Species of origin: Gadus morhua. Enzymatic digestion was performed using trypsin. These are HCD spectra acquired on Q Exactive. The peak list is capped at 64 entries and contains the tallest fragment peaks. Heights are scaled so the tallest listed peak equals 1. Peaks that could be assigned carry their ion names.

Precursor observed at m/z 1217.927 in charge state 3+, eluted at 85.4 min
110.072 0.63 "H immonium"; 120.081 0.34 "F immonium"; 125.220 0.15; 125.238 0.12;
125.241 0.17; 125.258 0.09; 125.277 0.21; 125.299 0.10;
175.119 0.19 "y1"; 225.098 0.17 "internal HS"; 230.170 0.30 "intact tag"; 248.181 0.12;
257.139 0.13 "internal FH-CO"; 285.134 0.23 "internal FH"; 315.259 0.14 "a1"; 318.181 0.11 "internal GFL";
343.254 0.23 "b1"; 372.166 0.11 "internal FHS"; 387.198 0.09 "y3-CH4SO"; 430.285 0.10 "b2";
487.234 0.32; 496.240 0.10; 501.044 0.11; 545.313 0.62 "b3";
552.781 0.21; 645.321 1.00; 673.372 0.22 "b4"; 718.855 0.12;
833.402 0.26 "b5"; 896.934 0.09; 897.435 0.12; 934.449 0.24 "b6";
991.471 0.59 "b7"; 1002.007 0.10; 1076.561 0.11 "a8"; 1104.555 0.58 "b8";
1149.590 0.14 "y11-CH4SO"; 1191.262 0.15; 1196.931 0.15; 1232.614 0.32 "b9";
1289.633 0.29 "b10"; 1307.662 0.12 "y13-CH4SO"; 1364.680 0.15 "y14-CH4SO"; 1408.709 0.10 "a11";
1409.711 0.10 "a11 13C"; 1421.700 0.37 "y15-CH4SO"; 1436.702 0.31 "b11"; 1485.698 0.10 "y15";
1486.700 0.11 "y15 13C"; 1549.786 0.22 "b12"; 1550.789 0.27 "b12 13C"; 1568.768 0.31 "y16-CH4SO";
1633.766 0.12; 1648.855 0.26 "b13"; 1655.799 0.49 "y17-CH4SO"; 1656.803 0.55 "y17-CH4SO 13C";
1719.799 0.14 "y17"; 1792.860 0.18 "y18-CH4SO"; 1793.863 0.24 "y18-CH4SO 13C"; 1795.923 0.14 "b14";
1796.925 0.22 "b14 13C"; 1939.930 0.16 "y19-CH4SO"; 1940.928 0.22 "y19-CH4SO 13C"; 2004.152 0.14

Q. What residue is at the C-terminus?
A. Arginine, R.

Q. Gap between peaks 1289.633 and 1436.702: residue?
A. Delta = 147.069; match: phenylalanine (F) (residue mass 147.068).

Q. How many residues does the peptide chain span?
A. 32 amino acid residues.

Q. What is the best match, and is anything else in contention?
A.
1. (tmt)-LSDQC(cam)TGLQGFLVFHSFGGGTGSGFTSLLM(ox)ER, 0.99

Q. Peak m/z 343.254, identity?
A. Assignment for m/z 343.254: b1, i.e. the first residue (L), charge 1+.

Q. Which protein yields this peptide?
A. Tubulin alpha chain-like (LOC115533128, A0A8C5CHS7), residues 218 to 249 (shared; other genes: 5).

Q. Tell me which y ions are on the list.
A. y1, y15 and y17.

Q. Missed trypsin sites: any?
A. There are none.